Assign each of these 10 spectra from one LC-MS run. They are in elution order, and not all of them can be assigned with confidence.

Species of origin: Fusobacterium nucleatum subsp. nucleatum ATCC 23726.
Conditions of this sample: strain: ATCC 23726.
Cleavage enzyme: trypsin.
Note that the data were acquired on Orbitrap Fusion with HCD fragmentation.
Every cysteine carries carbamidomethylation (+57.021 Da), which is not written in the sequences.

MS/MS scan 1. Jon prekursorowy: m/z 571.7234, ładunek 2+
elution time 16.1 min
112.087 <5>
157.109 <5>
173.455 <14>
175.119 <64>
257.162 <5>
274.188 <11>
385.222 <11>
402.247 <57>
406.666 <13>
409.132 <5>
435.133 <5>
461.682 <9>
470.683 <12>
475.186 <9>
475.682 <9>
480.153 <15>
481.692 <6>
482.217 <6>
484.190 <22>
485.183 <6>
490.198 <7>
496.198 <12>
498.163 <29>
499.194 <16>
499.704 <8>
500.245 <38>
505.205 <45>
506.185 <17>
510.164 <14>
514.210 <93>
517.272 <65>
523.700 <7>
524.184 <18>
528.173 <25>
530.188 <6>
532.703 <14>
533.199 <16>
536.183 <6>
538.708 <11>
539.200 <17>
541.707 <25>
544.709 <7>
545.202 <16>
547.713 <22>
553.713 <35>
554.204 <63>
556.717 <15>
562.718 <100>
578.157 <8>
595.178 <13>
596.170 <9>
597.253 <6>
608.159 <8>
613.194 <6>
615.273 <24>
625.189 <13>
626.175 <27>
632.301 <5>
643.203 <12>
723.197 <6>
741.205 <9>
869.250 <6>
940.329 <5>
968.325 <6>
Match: no peptide assigned

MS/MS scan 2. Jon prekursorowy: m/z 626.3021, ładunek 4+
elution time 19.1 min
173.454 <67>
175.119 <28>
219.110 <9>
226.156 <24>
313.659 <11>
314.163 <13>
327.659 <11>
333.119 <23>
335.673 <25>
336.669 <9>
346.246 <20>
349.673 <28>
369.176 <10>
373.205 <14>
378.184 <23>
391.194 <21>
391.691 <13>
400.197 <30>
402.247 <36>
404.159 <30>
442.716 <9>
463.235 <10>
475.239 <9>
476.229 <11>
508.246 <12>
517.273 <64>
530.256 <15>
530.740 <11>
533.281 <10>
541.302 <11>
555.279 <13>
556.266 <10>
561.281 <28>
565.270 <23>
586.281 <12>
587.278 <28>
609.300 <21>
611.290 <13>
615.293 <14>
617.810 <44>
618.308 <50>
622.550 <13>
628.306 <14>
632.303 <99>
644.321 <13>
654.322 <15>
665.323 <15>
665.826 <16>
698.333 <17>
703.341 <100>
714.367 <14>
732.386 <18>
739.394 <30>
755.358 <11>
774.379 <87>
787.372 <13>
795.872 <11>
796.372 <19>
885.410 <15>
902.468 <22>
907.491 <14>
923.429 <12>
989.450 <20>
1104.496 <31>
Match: (+26.02)-TRNYHTLM(+15.99)NPKDSQAADDQVR
Estimated confidence: more likely than not
Ions assigned:
703.341,y_6+
632.303,y_5+
774.379,y_7+
517.273,y_4+
402.247,y_3+
1104.496,y_10+
400.197,b_6++
561.281,b_4+
587.278,b_9++
349.673,b_5++
175.119,y_1+
226.156,internal PK
391.194,b_6-H2O++
796.372,y_14++ 13C
698.333,b_5+
665.826,y_12++ 13C
885.410,y_8-NH3+
665.323,y_12++
530.256,b_8++
795.872,y_14++
533.281,a_4+
442.716,y_8-H2O++

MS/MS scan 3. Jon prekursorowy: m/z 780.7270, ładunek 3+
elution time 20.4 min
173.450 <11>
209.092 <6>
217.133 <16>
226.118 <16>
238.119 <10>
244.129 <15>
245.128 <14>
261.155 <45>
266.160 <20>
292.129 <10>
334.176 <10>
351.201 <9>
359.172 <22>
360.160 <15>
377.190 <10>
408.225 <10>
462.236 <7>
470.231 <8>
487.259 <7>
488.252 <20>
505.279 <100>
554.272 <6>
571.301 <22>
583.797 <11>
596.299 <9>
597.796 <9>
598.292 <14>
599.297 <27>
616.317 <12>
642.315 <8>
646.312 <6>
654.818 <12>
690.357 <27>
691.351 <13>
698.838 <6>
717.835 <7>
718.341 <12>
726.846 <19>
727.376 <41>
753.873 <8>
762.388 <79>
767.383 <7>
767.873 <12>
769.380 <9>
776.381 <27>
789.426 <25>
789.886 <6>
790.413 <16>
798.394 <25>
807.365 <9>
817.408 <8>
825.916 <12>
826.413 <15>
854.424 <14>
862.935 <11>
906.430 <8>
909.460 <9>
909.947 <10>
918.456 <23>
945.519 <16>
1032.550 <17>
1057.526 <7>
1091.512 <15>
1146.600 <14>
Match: LGYQHKW(+15.99)AGHNSGVVGQPFNK
Estimated confidence: more likely than not
Ions assigned:
505.279,y_4+
261.155,y_2+
776.381,b_14++
690.357,y_6+
599.297,b_5+
798.394,y_15-H2O++
789.426,y_7+
918.456,b_17++
571.301,a_5+
359.172,internal PFN
266.160,internal HK
488.252,y_4-NH3+
726.846,b_13++
1032.550,y_10+
217.133,internal PF-CO
945.519,y_9+
226.118,internal QP
244.129,y_2-NH3+
826.413,b_15++ 13C
1146.600,y_11+
854.424,b_16++
245.128,internal PF
767.873,b_14-NH3++
718.341,b_13-NH3++
825.916,b_15++
654.818,b_11++
616.317,y_5-NH3+
862.935,y_16-NH3++
909.947,b_17-NH3++
292.129,internal YQ
334.176,b_3+
408.225,y_3+
909.460,b_17-H2O++
597.796,b_10++
596.299,internal QHKW(+15.99)
817.408,b_15-NH3++
462.236,b_4+
1057.526,b_9+
717.835,b_13-H2O++
767.383,b_14-H2O++
646.312,b_11-NH3++

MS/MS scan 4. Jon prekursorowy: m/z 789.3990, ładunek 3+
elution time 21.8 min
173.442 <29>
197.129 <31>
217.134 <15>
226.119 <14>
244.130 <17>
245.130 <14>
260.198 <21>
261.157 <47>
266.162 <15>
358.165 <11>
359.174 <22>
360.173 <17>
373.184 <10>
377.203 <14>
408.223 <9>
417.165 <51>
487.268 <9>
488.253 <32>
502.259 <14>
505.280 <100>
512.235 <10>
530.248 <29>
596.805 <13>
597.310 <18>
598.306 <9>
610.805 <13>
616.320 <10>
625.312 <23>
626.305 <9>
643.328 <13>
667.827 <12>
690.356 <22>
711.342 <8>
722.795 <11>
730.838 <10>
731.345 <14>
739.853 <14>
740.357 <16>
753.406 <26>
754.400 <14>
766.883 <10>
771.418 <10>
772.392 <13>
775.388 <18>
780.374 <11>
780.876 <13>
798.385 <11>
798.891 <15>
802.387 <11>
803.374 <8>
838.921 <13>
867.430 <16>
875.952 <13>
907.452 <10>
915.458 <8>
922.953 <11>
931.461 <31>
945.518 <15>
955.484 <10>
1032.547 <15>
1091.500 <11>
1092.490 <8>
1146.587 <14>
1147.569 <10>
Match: (+42.01)-LGYQHKWAGHNSGVVGQPFNK
Estimated confidence: highly likely
Molecular formula: C108H156N32O29
Precursor error: +1.5 ppm
Matched intensity: 53%
Protein match: Major outer membrane protein (HMPREF0397_1003, D5RCR8)
Residues the ladder does not order: L1-W7, A8-H10, N20-K21
Ions assigned:
505.280,y_4+
261.157,y_2+
488.253,y_4-NH3+
931.461,b_17++
690.356,y_6+
359.174,internal PFN
244.130,y_2-NH3+
740.357,b_13++ 13C
867.430,b_16++
217.134,internal PF-CO
1032.547,y_10+
945.518,y_9+
266.162,internal HK
226.119,internal QP
739.853,b_13++
731.345,b_13-NH3++
1146.587,y_11+
245.130,internal PF
780.876,b_14-NH3++
838.921,b_15++
772.392,y_7-NH3+
610.805,b_10++
667.827,b_11++
922.953,b_17-NH3++
780.374,b_14-H2O++
616.320,y_5-NH3+
955.484,b_7+
730.838,b_13-H2O++
487.268,y_4-H2O+
408.223,y_3+
711.342,b_12++

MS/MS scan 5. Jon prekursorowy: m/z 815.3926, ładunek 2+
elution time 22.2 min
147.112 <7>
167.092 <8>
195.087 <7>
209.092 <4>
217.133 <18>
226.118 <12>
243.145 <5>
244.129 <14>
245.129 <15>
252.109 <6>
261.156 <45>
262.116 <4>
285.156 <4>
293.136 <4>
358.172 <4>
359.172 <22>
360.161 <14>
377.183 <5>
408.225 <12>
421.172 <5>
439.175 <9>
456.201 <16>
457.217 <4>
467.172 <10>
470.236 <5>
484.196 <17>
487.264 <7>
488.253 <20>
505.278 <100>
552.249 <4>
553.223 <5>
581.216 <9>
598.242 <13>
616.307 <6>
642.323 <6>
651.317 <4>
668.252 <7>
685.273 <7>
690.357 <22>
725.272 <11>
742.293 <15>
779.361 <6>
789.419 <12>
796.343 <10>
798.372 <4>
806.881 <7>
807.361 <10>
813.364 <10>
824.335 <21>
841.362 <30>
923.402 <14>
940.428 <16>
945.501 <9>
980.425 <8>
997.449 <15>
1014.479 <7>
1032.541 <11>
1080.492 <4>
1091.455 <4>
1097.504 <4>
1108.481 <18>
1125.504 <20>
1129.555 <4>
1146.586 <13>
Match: W(+31.99)AGHNSGVVGQPFNK
Estimated confidence: highly likely
Molecular formula: C72H104N22O22
Precursor error: +0.7 ppm
Matched intensity: 84%
Protein match: Major outer membrane protein (HMPREF0397_1003, D5RCR8)
Residues the ladder does not order: W1-G3
Ions assigned:
505.278,y_4+
261.156,y_2+
841.362,b_8+
359.172,internal PFN
690.357,y_6+
824.335,b_8-NH3+
488.253,y_4-NH3+
1125.504,b_11+
217.133,internal PF-CO
1108.481,b_11-NH3+
484.196,b_4+
940.428,b_9+
456.201,a_4+
245.129,internal PF
997.449,b_10+
742.293,b_7+
244.129,y_2-NH3+
923.402,b_9-NH3+
1146.586,y_11+
598.242,b_5+
226.118,internal QP
789.419,y_7+
408.225,y_3+
725.272,b_7-NH3+
1032.541,y_10+
813.364,a_8+
581.216,b_5-NH3+
945.501,y_9+
980.425,b_10-NH3+
167.092,internal GH-CO
806.881,precursor-NH3++
147.112,y_1+
195.087,internal GH
487.264,y_4-H2O+
685.273,b_6+
668.252,b_6-NH3+
252.109,internal HN
616.307,y_5-NH3+
642.323,y_12++
243.145,y_2-H2O+
285.156,internal VGQ
358.172,internal NSGV
262.116,a_2+
1129.555,y_11-NH3+

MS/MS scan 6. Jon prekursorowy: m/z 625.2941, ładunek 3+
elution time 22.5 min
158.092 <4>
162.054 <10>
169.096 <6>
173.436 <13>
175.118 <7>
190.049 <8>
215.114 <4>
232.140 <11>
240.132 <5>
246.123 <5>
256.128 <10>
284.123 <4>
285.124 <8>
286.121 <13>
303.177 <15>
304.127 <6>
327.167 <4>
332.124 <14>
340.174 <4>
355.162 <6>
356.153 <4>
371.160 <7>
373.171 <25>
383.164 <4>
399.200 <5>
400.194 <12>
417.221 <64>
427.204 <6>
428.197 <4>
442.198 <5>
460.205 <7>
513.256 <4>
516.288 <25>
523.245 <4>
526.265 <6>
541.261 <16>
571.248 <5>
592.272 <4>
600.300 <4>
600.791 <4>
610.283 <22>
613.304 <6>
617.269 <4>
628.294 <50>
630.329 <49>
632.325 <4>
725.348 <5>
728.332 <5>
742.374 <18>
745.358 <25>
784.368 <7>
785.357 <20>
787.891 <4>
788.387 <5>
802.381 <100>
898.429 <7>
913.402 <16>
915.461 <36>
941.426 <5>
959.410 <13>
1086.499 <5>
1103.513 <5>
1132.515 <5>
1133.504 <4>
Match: no reliable match

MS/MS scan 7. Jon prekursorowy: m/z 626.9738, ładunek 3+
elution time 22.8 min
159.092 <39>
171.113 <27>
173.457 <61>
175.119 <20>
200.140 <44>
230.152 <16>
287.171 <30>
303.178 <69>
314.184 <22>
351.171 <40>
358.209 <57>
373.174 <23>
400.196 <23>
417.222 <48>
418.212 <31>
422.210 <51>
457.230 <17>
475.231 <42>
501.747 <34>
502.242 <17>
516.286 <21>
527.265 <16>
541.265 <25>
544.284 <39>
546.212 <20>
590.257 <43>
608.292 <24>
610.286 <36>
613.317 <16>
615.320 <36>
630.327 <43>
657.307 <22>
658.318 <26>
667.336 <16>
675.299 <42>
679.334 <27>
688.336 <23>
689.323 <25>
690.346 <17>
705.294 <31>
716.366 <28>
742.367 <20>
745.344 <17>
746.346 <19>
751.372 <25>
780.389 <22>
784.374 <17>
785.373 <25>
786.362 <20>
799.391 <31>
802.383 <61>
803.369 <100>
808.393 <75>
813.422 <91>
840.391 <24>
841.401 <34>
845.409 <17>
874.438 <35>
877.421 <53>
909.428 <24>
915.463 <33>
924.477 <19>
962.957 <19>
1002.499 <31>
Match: AKNWRW(+31.99)QPTAWAGM(+15.99)K
Estimated confidence: about even
Alternatives: AKNW(+31.99)RWQPTAWAGM(+15.99)K (about even)
The site of the modification is ambiguous.
Protein match: Major outer membrane protein (HMPREF0397_1003, D5RCR8)
Ions assigned, taking the likeliest candidate:
808.393,y_13-CH4SO++
358.209,y_4-CH4SO+
877.421,y_8+
422.210,y_4+
200.140,b_2+
675.299,internal NWRW(+31.99)
351.171,y_3+
159.092,imm. W
874.438,b_6+
501.747,b_7++
1002.499,b_7+
287.171,y_3-CH4SO+
679.334,y_6+
689.323,internal WRW(+31.99)Q
541.265,b_8-H2O++
840.391,y_13++
608.292,y_5+
314.184,b_3+
780.389,y_7+
457.230,internal NWR
690.346,y_11++
784.374,b_13-H2O++
527.265,internal PTAWA
230.152,y_2-CH4SO+

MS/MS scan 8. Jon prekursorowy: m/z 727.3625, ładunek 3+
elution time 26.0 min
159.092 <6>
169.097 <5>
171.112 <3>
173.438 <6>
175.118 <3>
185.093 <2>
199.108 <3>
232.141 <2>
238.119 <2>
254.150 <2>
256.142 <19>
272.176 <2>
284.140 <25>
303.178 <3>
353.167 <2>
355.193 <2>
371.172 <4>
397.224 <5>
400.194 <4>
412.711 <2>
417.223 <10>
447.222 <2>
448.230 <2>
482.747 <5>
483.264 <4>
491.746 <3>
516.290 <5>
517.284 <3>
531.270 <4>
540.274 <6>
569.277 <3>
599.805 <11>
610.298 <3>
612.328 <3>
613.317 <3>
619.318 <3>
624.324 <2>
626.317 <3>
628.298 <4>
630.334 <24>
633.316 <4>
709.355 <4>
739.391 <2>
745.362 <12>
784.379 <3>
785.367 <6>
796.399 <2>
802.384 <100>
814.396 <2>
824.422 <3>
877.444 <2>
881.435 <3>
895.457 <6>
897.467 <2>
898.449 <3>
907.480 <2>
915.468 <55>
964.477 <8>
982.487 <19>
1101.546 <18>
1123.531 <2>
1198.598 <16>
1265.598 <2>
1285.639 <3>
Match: TPK(+27.99)KEDPASPWLGDNVNAGR
Estimated confidence: about even
Alternatives: TPKK(+27.99)EDPASPWLGDNVNAGR (less likely)
The site of the modification is ambiguous.
Protein match: Major outer membrane protein (HMPREF0397_1003, D5RCR8)
Ions assigned, taking the likeliest candidate:
802.384,y_8+
915.468,y_9+
284.140,internal PW
630.334,y_6+
982.487,b_9+
1101.546,y_10+
1198.598,y_11+
745.362,y_7+
599.805,y_11++
417.223,y_4+
964.477,b_9-H2O+
540.274,b_10++
895.457,b_8+
159.092,imm. W
785.367,y_8-NH3+
516.290,y_5+
397.224,internal PWL
169.097,b_3-H2O++
482.747,b_9-H2O++
371.172,internal SPW
531.270,b_10-H2O++
709.355,b_6-H2O+
633.316,b_11++
400.194,y_4-NH3+
784.379,y_8-H2O+
626.317,internal PK(+27.99)KED
171.112,a_2+
491.746,b_9++
569.277,internal PWLGD
303.178,y_3+
824.422,b_7+
898.449,y_9-NH3+
1285.639,y_12+
175.118,y_1+
612.328,b_5+
613.317,y_6-NH3+
199.108,b_2+
448.230,b_8++
232.141,y_2+
897.467,y_9-H2O+
355.193,b_3+
254.150,internal PK(+27.99)
185.093,internal SP
877.444,b_8-H2O+
412.711,b_7++

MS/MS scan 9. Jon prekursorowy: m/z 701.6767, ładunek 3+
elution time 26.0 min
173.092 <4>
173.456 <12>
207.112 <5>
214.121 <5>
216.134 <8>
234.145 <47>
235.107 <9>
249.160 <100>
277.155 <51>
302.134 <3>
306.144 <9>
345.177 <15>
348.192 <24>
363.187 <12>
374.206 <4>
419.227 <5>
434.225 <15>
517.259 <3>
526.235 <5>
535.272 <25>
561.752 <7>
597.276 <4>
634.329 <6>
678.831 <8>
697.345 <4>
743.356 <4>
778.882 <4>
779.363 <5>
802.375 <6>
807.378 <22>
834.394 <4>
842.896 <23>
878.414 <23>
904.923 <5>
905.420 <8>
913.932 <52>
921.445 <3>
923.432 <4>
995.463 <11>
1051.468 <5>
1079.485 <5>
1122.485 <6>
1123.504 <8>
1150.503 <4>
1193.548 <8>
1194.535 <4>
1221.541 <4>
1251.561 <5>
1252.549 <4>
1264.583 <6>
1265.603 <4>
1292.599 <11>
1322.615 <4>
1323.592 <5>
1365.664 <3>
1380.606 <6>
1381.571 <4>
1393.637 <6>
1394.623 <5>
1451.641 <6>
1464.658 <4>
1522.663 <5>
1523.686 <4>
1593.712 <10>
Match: LYAAAGAEYRNW(+31.99)AVTAESK
Estimated confidence: highly likely
Molecular formula: C93H139N25O31
Precursor error: +0.7 ppm
Matched intensity: 74%
Protein match: Major outer membrane protein (HMPREF0397_1003, D5RCR8)
Residues the ladder does not order: Y9-N11, W12-A13, S18-K19
Ions assigned:
249.160,a_2+
913.932,y_17++
277.155,b_2+
234.145,y_2+
535.272,y_5+
348.192,b_3+
842.896,y_15++
878.414,y_16++
807.378,y_14++
345.177,y_3-H2O+
434.225,y_4+
363.187,y_3+
995.463,y_18++
306.144,internal YAA
235.107,internal YA
678.831,y_11++
216.134,y_2-H2O+
905.420,y_8-H2O+
1451.641,b_13-H2O+
1380.606,b_12-H2O+
634.329,y_6+
207.112,internal YA-CO
419.227,b_4+
904.923,y_17-H2O++
743.356,y_12++
173.092,y_3-H2O++
778.882,y_13++
923.432,y_8+
834.394,y_15-NH3++
517.259,y_5-H2O+
302.134,internal TAE

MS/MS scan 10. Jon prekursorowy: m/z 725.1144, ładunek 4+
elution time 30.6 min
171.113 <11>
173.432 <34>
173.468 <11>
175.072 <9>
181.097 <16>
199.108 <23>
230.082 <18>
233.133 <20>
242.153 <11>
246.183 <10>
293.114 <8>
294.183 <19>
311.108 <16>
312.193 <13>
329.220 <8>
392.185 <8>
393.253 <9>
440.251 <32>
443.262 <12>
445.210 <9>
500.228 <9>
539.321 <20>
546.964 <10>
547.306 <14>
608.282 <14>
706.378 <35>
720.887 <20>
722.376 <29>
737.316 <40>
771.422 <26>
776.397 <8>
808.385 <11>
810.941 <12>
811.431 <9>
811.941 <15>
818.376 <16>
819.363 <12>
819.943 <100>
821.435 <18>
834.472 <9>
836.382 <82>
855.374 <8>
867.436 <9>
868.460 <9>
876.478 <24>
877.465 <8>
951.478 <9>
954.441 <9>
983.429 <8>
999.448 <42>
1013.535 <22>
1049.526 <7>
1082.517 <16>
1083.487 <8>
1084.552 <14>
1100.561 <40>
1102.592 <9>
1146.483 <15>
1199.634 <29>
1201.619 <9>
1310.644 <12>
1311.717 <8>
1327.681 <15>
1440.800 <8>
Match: DSNKYEVYM(+15.99)LPTLQVSYKP(+15.99)TDFVK
Estimated confidence: about even
Ions assigned:
819.943,y_14++
836.382,b_7+
999.448,b_8+
737.316,b_6+
1100.561,y_9+
440.251,internal PTLQ
1199.634,y_10+
722.376,y_6+
771.422,y_13++
876.478,y_15++
199.108,internal PT
1013.535,y_8+
539.321,internal PTLQV
720.887,y_12++
294.183,internal LPT-H2O
311.108,internal YM(+15.99)
818.376,b_7-H2O+
181.097,internal PT-H2O
1327.681,y_11+
1146.483,b_9+
312.193,internal LPT
819.363,b_7-NH3+
810.941,y_14-H2O++
808.385,a_7+
171.113,internal PT-CO
242.153,internal LQ
246.183,y_2+
546.964,y_14+++
445.210,b_4+
811.431,y_14-NH3++
500.228,b_8++
175.072,a_2+
393.253,y_3+
1440.800,y_12+
293.114,internal YE
392.185,internal YEV